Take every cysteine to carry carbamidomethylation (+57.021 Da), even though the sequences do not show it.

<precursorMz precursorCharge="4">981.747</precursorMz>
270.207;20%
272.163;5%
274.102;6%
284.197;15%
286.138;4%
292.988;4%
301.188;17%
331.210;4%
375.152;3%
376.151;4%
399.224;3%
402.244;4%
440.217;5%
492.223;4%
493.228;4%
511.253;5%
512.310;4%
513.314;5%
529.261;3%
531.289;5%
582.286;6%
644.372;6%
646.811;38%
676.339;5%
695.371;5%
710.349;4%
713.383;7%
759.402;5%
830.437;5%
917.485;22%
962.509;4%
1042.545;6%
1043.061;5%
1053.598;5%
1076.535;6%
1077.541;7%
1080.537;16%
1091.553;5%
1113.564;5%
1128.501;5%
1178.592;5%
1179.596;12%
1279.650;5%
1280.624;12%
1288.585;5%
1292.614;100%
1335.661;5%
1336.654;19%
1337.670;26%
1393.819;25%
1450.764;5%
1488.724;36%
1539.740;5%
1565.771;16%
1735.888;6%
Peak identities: y3 +GVR (331.210), y4 +A (402.244), y5 +E (531.289), y6 +L (644.372), y7 +D (759.402), y8 +A (830.437), y10 +YS (1080.537), y12 +PD (1292.614), y12²⁺ (646.811), y14 +PV (1488.724), b3 +TVA (272.163), b6 +DAA (529.261), b8 +AL (713.383), b11 +LQV (1053.598), b14 +IAR (1393.819), b5-H2O (440.217), b6-H2O (511.253), b7-H2O (582.286), b8-H2O (695.371), int. SAD (274.102), int. VIA (284.197), int. VAD (286.138), int. DATS (375.152), int. PDY (376.151)
Proposed sequence: TVADAAALLQVIARPDAQDATSADAPVPDYSADLEAGVR [90%]
PTMs: none
Chemical formula: C168H271N47O61
Monoisotopic mass: 3922.9549 Da
Share of listed intensity explained: 55%
Bond coverage: 14 of 38
Protein's organism: Myxococcus xanthus
Neutral mass: 3922.959 Da

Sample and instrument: Taxon: Myxococcus xanthus DK 1622. Digest: trypsin. Acquired on Q Exactive.